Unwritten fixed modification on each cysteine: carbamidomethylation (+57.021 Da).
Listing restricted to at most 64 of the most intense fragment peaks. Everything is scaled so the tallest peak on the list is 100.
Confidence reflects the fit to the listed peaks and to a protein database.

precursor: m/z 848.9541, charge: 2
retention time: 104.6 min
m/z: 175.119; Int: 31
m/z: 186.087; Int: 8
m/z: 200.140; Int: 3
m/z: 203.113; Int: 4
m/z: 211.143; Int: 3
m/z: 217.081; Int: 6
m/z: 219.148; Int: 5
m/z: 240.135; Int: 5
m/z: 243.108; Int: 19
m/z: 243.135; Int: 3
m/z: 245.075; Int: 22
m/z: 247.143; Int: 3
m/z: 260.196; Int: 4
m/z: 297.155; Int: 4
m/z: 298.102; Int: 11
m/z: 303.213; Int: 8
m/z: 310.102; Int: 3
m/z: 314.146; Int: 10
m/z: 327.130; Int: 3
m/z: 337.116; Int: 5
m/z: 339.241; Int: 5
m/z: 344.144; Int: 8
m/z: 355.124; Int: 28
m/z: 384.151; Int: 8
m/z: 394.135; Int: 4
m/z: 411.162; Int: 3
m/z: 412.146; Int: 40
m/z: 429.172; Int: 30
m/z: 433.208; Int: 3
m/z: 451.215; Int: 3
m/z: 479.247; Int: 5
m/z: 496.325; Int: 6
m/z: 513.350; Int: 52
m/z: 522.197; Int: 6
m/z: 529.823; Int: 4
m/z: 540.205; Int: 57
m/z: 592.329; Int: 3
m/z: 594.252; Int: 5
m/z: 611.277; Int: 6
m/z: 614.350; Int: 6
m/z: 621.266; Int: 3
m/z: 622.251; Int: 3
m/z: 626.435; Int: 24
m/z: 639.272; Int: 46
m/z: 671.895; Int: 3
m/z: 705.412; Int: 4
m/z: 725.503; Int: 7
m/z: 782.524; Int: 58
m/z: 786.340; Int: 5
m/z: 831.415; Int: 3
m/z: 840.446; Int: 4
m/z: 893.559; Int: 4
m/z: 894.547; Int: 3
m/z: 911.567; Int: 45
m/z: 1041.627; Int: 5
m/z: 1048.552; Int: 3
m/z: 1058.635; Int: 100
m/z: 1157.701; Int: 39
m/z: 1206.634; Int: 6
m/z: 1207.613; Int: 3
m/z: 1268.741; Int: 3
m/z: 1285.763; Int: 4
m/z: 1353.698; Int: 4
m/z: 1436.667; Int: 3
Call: (-17.03)-QDAGGQVFEGVLPIKR [99%]
Monoisotopic mass: 1695.8944 Da
Share of listed intensity explained: 82%
Backbone bonds with an ion: 12 of 15
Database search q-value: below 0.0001
Species: Cupriavidus metallidurans
Precursor neutral mass: 1695.894 Da
Order not fixed by the main ion series: Q1-A3, P13-I14
Labelled peaks:
- 175.119: y1
- 303.213: y2
- 513.350: y4
- 626.435: y5
- 725.503: y6
- 782.524: y7
- 911.567: y8
- 1058.635: y9
- 529.823: y9²⁺
- 1157.701: y10
- 1285.763: y11
- 671.895: y12²⁺
- 298.102: b3
- 355.124: b4
- 412.146: b5
- 540.205: b6
- 639.272: b7
- 786.340: b8
- 496.325: y4-NH3
- 893.559: y8-H2O
- 894.547: y8-NH3
- 1268.741: y11-NH3
- 337.116: b4-H2O
- 394.135: b5-H2O
- 522.197: b6-H2O
- 621.266: b7-H2O
- 622.251: b7-NH3
- 327.130: a4
- 384.151: a5
- 611.277: a7
- 840.446: precursor-NH3²⁺
- 186.087: int. GQ
- 211.143: int. LP
- 219.148: int. VF-CO
- 243.108: int. GGQ
- 247.143: int. VF
- 314.146: int. AGGQ
- 339.241: int. PIK
- 433.208: int. VFEG

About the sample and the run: The sample material stems from Cupriavidus metallidurans CH34. Sample conditions: medium: Tris-buffered mineral salt medium with sodium gluconate. Proteins were cut into peptides with trypsin. Instrument: Orbitrap Exploris 480; fragmentation: HCD.